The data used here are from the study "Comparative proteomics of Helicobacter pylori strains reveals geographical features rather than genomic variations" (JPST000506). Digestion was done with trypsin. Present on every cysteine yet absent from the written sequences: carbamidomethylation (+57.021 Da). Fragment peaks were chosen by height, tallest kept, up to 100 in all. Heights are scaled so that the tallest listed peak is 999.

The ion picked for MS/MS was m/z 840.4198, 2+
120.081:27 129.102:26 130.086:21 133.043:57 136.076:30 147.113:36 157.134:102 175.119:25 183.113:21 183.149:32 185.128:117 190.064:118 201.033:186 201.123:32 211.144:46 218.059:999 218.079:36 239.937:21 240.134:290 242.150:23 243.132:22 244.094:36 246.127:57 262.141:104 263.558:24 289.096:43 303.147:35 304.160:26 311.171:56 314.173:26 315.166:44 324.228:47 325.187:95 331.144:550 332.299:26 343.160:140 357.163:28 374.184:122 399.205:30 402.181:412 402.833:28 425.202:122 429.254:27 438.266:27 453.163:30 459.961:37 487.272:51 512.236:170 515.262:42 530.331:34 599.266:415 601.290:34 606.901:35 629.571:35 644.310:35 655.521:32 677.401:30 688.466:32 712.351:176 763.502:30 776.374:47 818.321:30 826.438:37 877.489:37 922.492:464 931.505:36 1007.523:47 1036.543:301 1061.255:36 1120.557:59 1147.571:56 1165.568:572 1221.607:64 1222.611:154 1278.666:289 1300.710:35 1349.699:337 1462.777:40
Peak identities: 147.113: y1+ +K; 262.141: y2+ +D; 425.202: y3+ +Y; 512.236: y4+ +S; 599.266: y5+ +S; 712.351: y6+ +L; 922.492: y8+ +PI; 1036.543: y9+ +N; 1165.568: y10+ +E; 1278.666: y11+ +I; 1349.699: y12+ +A; 1462.777: y13+ +I; 218.059: b2+ +GC; 331.144: b3+ +I; 402.181: b4+ +A; 515.262: b5+ +I; 644.310: b6+ +E; 129.102: y1-H2O+; 130.086: y1-NH3+; 1147.571: y10-H2O+; 190.064: a2+; 303.147: a3+; 374.184: a4+; 487.272: a5+; 157.134: int(IA-CO); 183.113: int(LS-H2O); 183.149: int(PI-CO); 185.128: int(IA); 201.123: int(LS); 211.144: int(PI); 243.132: int(IE); 244.094: int(EN); 314.173: int(AIE); 324.228: int(PIL); 325.187: int(NPI); 453.163: int(SSYD); 133.043: imm. C(cam); 136.076: imm. Y
Interpretation: GCIAIENPILSSYDK (confidence 50%); or GCIAIENPLLSSYDK (confidence 50%)
Further peaks fit a co-eluting peptide: IGGDITNEEAFLIER (2+, m/z 838.93): 175.119: y1+; 304.160: y2+; 343.160: b4+; 530.331: y4+; 677.401: y5+; 1120.557: y9+; 1221.607: y10+